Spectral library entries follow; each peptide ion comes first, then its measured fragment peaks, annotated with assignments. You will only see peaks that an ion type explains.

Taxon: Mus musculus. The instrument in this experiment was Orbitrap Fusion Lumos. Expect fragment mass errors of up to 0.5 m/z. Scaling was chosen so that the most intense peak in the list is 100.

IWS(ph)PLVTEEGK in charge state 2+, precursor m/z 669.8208
159.0/65 W immonium
204.1/51 y2
272.1/61 a2
300.2/49 b2
333.1/46 y3
369.2/100 b3-H3PO4
462.3/36 y4
471.3/76 y9-H3PO4^2
563.2/96 y5
620.7/49 parent-H3PO4^2
662.2/73 y6
872.5/75 y8
873.4/41 y8 13C
941.3/39 y9-H3PO4
Est. probability: 99%